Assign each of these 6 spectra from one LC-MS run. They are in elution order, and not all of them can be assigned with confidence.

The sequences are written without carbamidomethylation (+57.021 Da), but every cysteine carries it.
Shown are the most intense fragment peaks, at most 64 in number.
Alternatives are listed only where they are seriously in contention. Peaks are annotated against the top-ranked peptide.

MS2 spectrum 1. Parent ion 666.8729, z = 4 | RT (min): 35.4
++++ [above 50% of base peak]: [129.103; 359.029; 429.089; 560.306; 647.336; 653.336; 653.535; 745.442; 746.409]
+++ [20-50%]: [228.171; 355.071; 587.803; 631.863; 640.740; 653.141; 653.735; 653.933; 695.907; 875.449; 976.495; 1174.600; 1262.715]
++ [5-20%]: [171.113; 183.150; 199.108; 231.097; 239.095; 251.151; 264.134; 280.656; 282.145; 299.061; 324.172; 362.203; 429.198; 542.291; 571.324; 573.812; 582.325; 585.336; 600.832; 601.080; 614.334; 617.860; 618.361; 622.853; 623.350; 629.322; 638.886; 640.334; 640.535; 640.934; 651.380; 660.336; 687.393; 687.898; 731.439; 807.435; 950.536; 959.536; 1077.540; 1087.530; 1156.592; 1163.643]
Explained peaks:
m/z 362.20: y3
m/z 560.31: y5
m/z 280.66: y5++
m/z 647.34: y6
m/z 324.17: y6++
m/z 746.41: y7
m/z 875.45: y8
m/z 976.50: y9
m/z 1077.54: y10
m/z 1174.60: y11
m/z 587.80: y11++
m/z 228.17: b2
m/z 638.89: b12++
m/z 695.91: b13++
m/z 745.44: b14++
m/z 959.54: b18++
m/z 129.10: y1-H2O
m/z 542.29: y5-H2O
m/z 629.32: y6-H2O
m/z 1156.59: y11-H2O
m/z 687.39: b13-NH3++
m/z 950.54: b18-H2O++
m/z 171.11: int(PT-CO)
m/z 199.11: int(PT)
m/z 231.10: int(TE)
m/z 429.20: int(PTTE)
m/z 651.38: int(PPTVQK)
m/z 687.90: b13-NH3++ 13C
Likeliest peptide: KVPPTVQKPTTVNVPTTEVSPTSQK via the M+1 peak (90%)
Calculated monoisotopic mass: 2662.4541 Da
Bond coverage: 11 of 24

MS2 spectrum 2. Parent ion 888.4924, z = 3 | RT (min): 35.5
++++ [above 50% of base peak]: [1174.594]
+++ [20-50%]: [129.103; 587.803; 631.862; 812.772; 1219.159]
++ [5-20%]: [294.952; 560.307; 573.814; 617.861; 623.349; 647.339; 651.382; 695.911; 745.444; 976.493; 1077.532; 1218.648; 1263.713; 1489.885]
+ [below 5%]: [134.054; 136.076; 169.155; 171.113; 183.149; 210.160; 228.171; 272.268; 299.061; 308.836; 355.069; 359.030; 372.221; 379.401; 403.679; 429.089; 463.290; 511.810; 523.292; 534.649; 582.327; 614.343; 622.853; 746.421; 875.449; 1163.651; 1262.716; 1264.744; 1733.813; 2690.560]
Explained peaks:
m/z 560.31: y5
m/z 647.34: y6
m/z 875.45: y8
m/z 976.49: y9
m/z 1077.53: y10
m/z 1174.59: y11
m/z 587.80: y11++
m/z 1218.65: y23++
m/z 812.77: y23+++
m/z 228.17: b2
m/z 695.91: b13++
m/z 1489.89: b14
m/z 745.44: b14++
m/z 129.10: y1-H2O
m/z 210.16: b2-H2O
m/z 523.29: int(PPTVQ)
m/z 651.38: int(PPTVQK)
Likeliest peptide: KVPPTVQKPTTVNVPTTEVSPTSQK (90%)
Calculated monoisotopic mass: 2662.4541 Da
Bond coverage: 8 of 24

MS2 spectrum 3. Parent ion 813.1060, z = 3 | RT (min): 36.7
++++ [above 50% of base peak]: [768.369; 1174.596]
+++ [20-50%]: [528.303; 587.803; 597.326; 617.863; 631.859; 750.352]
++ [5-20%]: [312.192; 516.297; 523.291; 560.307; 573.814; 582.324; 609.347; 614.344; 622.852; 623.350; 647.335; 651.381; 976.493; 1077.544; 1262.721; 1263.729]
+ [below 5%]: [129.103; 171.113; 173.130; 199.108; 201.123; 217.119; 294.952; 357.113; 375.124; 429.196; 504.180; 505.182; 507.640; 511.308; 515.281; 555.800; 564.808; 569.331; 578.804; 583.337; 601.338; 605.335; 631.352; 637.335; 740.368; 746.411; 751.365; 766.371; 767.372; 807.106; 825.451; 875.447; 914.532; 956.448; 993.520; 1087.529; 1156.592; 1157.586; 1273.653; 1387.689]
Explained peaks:
m/z 560.31: y5
m/z 647.34: y6
m/z 746.41: y7
m/z 875.45: y8
m/z 976.49: y9
m/z 1077.54: y10
m/z 1174.60: y11
m/z 587.80: y11++
m/z 1273.65: y12
m/z 637.34: y12++
m/z 1387.69: y13
m/z 523.29: b5
m/z 651.38: b6
m/z 582.32: b11++
m/z 1262.72: b12
m/z 631.86: b12++
m/z 129.10: y1-H2O
m/z 1156.59: y11-H2O
m/z 1157.59: y11-NH3
m/z 578.80: y11-H2O++
m/z 516.30: b10-H2O++
m/z 573.81: b11-NH3++
m/z 622.85: b12-H2O++
m/z 623.35: b12-NH3++
m/z 807.11: precursor-NH3+++
m/z 171.11: int(PT-CO)
m/z 173.13: int(TV-CO)
m/z 199.11: int(PT)
m/z 201.12: int(TV)
m/z 429.20: int(PTTE)
m/z 1263.73: b12 13C
Likeliest peptide: PPTVQKPTTVNVPTTEVSPTSQK via the M+1 peak (90%)
Calculated monoisotopic mass: 2435.2908 Da
Bond coverage: 11 of 22

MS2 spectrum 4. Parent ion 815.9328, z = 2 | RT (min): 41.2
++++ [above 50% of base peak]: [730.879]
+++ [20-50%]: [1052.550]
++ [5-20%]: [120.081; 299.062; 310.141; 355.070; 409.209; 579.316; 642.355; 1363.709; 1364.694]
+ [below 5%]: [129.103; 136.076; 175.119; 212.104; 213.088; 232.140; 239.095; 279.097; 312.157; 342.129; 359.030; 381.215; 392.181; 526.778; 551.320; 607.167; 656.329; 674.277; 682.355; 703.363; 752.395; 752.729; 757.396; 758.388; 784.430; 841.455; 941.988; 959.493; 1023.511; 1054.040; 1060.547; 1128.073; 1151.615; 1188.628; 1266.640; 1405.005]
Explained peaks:
m/z 175.12: y1
m/z 232.14: y2
m/z 642.36: y6
m/z 841.46: y8
m/z 1052.55: y10
m/z 526.78: y10++
m/z 1151.62: y11
m/z 1266.64: y12
m/z 1363.71: y13
m/z 682.36: y13++
m/z 730.88: y14++
m/z 579.32: b6
m/z 752.40: y7-H2O
m/z 551.32: a6
m/z 212.10: int(PN)
m/z 213.09: int(PD)
m/z 310.14: int(PPD)
m/z 312.16: int(PDV)
m/z 409.21: int(PPDV)
Likeliest peptide: GLPPDVPNAQPALEGR (99%)
Calculated monoisotopic mass: 1629.8475 Da
Bond coverage: 9 of 15

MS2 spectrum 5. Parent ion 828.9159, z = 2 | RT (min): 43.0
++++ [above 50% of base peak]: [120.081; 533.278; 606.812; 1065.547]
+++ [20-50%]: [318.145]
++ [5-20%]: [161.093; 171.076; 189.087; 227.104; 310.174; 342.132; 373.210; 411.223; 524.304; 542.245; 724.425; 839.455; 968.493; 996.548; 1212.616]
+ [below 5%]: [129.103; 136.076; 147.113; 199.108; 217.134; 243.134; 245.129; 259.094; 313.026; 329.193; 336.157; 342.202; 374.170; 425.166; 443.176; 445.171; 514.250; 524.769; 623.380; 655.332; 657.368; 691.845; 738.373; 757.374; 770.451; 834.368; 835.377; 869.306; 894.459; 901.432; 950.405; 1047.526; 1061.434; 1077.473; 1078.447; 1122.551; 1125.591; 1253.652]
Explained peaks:
m/z 147.11: y1
m/z 310.17: y2
m/z 411.22: y3
m/z 524.30: y4
m/z 623.38: y5
m/z 724.43: y6
m/z 839.46: y7
m/z 968.49: y8
m/z 1065.55: y9
m/z 533.28: y9++
m/z 1212.62: y10
m/z 606.81: y10++
m/z 129.10: y1-H2O
m/z 524.77: y9-NH3++
m/z 691.85: y12-H2O++
m/z 161.09: int(TS-CO)
m/z 171.08: int(TS-H2O)
m/z 189.09: int(TS)
m/z 199.11: int(PE-CO)
m/z 217.13: int(FP-CO)
m/z 227.10: int(PE)
m/z 245.13: int(FP)
m/z 318.15: int(TSF-H2O)
m/z 336.16: int(TSF)
m/z 342.13: int(PED)
m/z 374.17: int(FPE)
m/z 443.18: int(PEDT)
m/z 542.25: int(PEDTV)
m/z 655.33: int(PEDTVI)
m/z 120.08: immonium F
m/z 136.08: immonium Y
Likeliest peptide: [Carbamyl]-GRTSFPEDTVITYK (99%)
Calculated monoisotopic mass: 1655.8155 Da
Bond coverage: 10 of 13

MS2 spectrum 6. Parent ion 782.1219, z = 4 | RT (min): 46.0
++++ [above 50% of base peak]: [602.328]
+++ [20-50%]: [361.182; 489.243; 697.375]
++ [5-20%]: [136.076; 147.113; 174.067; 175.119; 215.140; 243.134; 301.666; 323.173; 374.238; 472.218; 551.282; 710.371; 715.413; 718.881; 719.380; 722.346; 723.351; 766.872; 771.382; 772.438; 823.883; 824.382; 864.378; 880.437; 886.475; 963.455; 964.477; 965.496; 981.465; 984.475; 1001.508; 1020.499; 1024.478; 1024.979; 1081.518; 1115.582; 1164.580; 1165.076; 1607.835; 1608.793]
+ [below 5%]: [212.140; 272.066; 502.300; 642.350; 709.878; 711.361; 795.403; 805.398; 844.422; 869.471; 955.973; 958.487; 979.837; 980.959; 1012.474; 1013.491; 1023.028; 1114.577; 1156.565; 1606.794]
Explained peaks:
m/z 175.12: y1
m/z 361.18: y3
m/z 489.24: y4
m/z 602.33: y5
m/z 301.67: y5++
m/z 715.41: y6
m/z 772.44: y7
m/z 886.48: y8
m/z 1001.51: y9
m/z 1114.58: y10
m/z 718.88: y13++
m/z 964.48: y17++
m/z 472.22: y4-NH3
m/z 984.48: y9-NH3
m/z 709.88: y13-H2O++
m/z 710.37: y13-NH3++
m/z 955.97: y17-NH3++
m/z 215.14: int(EI-CO)
m/z 243.13: int(EI)
m/z 323.17: int(PPQ)
m/z 551.28: int(PPQID)
m/z 136.08: immonium Y
m/z 719.38: y13++ 13C
m/z 1115.58: y10 13C
Likeliest peptide: SDPLPECREIYCPAPPQIDNGIIQGER via the M+1 peak (65%) / SDPLPECREIYCPAPPQ[Deamidated]IDNGIIQGER (15%) / SDPLPECR[Deamidated]EIYCPAPPQIDNGIIQGER (10%)

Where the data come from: The origin of the sample is Homo sapiens. Peptides were fragmented with HCD.